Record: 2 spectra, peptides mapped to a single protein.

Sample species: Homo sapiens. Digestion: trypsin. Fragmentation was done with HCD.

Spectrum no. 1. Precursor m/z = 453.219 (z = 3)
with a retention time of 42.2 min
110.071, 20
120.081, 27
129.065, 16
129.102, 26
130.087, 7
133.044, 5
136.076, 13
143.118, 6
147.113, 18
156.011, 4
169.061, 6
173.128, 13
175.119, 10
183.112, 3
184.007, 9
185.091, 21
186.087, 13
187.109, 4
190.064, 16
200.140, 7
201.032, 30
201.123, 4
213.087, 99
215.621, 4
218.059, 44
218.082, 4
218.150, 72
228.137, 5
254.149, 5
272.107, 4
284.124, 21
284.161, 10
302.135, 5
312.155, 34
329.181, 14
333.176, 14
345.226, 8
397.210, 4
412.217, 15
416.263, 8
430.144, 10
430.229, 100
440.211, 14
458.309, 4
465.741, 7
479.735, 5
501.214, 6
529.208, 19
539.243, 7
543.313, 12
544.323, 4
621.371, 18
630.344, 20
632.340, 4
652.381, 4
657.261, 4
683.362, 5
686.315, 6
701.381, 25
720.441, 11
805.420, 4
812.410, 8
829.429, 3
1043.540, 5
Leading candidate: GC(cam)PDVQASLPDAK
Assignment confidence: firm, 99%
Other contenders: none found
Matched peaks: 147.113 y1; 218.150 y2; 333.176 y3; 430.229 y4; 215.621 y4++; 543.313 y5; 630.344 y6; 701.381 y7; 1043.540 y10; 218.059 b2; 430.144 b4; 529.208 b5; 657.261 b6; 129.102 y1-H2O; 130.087 y1-NH3; 200.140 y2-H2O; 201.123 y2-NH3; 412.217 y4-H2O; 812.410 y8-NH3; 190.064 a2; 501.214 a5; 185.091 internal PD-CO; 213.087 internal PD; 284.124 internal PDA; 312.155 internal PDV; 397.210 internal LPDA; 440.211 internal PDVQ; 133.044 C(cam) immonium
Another precursor seems to contribute: GQVYILGR, charge 2, m/z 453.26; its peaks: 175.119 y1; 186.087 b2; 345.226 y3; 458.309 y4; 621.371 y5; 720.441 y6

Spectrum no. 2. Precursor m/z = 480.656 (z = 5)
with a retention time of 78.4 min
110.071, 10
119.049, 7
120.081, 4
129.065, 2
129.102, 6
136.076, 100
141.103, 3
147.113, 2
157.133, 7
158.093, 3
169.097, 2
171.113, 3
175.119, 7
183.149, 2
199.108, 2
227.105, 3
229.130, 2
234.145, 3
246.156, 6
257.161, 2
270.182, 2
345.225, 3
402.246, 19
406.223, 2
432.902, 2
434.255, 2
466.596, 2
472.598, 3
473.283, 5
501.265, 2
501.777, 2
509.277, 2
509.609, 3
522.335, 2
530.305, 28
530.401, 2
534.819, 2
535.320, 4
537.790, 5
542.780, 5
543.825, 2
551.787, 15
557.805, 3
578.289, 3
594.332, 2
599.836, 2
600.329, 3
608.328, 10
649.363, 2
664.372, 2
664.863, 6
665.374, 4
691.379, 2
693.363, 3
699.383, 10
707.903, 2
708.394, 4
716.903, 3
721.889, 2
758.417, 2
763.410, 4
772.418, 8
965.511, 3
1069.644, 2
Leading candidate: TPEPRPSLSHLLSQYYGAGVAR
Assignment confidence: firm, 99%
Other contenders: none found
Matched peaks: 175.119 y1; 246.156 y2; 345.225 y3; 402.246 y4; 473.283 y5; 530.305 y6; 693.363 y7; 691.379 y19+++; 199.108 b2; 965.511 b9; 551.787 b10++; 608.328 b11++; 664.863 b12++; 708.394 b13++; 472.598 b13+++; 772.418 b14++; 158.093 y1-NH3; 229.130 y2-NH3; 542.780 b10-H2O++; 699.383 b13-H2O++; 763.410 b14-H2O++; 171.113 a2; 129.065 internal GA; 227.105 internal PE; 110.071 H immonium; 136.076 Y immonium

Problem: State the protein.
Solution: N-acetylmuramoyl-L-alanine amidase (PGLYRP2, Q96PD5).

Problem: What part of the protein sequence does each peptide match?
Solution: GCPDVQASLPDAK (195-207), TPEPRPSLSHLLSQYYGAGVAR (289-310).

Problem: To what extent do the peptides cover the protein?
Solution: 35 of 576 residues (6%).